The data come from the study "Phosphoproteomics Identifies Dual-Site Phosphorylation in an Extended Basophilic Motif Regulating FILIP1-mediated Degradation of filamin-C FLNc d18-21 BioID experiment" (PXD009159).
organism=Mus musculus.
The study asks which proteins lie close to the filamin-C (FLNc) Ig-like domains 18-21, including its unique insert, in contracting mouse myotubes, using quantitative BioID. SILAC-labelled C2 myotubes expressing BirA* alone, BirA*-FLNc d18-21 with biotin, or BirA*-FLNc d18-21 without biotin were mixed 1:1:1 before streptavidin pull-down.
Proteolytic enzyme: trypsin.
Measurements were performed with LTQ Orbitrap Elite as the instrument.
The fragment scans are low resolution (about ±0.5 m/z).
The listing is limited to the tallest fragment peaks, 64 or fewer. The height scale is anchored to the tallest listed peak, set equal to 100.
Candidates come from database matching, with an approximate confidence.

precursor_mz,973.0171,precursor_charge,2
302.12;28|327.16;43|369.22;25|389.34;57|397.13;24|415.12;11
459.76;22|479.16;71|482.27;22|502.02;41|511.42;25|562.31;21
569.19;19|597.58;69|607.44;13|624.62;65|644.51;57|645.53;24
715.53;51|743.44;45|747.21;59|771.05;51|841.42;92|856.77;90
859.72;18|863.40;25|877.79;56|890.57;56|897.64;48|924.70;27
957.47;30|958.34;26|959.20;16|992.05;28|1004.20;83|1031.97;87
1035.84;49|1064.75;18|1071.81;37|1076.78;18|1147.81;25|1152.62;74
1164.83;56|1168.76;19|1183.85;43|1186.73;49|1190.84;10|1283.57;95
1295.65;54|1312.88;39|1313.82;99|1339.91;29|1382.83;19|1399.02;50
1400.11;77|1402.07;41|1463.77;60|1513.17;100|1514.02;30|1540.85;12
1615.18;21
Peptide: EMATISEDVIIVTSSLTK[Label:13C(6)15N(2)]
How sure: secure
Lower-ranked matches: -
Molecular formula: C77[13C]6H145N17[15N]2O31S; Matched intensity: 22%; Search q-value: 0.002; Protein match: Coatomer subunit gamma-2 (Copg2, Q9QXK3); Residues: 94-111; Order not shown by the fragments: E1-T4, V9-I10, I11-V12, T13-S15, L16-K18
Identified fragments: 369.22 [y3], 644.51 [y6], 645.53 [y6 13C], 856.77 [y8], 859.72 [b8-H2O], 877.79 [b8], 1071.81 [b10-H2O], 1183.85 [y11], 1312.88 [y12], 1400.11 [y13], 1513.17 [y14], 1514.02 [y14 13C]